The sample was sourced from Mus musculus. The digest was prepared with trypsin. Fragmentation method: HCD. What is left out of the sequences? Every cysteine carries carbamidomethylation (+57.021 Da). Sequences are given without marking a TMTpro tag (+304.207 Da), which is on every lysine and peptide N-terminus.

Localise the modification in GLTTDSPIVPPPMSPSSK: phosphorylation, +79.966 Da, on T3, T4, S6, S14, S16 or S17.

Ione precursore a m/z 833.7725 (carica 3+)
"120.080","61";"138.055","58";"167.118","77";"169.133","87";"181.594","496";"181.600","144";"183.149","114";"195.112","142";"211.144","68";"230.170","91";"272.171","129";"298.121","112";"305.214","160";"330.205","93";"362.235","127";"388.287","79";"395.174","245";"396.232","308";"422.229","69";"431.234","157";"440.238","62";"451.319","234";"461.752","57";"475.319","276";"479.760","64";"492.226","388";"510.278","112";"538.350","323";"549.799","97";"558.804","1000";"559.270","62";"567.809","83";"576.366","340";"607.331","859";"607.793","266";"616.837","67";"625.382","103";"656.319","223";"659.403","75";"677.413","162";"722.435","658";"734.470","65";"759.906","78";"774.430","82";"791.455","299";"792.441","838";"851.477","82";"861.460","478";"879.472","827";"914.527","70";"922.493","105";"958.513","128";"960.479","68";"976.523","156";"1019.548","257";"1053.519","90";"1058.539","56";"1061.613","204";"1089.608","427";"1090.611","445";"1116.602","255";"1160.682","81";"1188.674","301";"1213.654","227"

Position of the modification: S14. Written out: GLTTDSPIVPPPMS(ph)PSSK. y3 at 625.382 and y4 at 722.435: consistent with S14, not with S16. S14 accounts for y2 at 538.350, y3 at 625.382 and y4 at 722.435, which S17 cannot do. S14 accounts for b6 at 879.472, b8 at 1089.608 and b9 at 1188.674, which S6 cannot do.

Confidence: firm, 99%
Interpreted peaks: y1 (451.319) | y2 (538.350) | y3 (625.382) | y4 (722.435) | y7 2+ (559.270) | y8 2+ (607.793) | y9 2+ (656.319) | b1 (362.235) | b2 (475.319) | b3 (576.366) | b4 (677.413) | b5 (792.441) | b6 (879.472) | b7 (976.523) | b8 (1089.608) | b9 (1188.674) | y5-H3PO4 (791.455) | y5-H3PO4 2+ (396.232) | y6-H3PO4 (922.493) | y6-H3PO4 2+ (461.752) | y7-H3PO4 (1019.548) | y7-H3PO4 2+ (510.278) | y8-H3PO4 (1116.602) | y8-H3PO4 2+ (558.804) | y9-H3PO4 (1213.654) | y9-H3PO4 2+ (607.331) | b4-H2O (659.403) | b5-H2O (774.430) | b6-H2O (861.460) | b7-H2O (958.513) | a6 (851.477) | a8 (1061.613) | a9 (1160.682) | int PP-CO (167.118) | int PI-CO (183.149) | int PP (195.112) | int PI (211.144) | cleaved tag (305.214) | b8 iso1 (1090.611)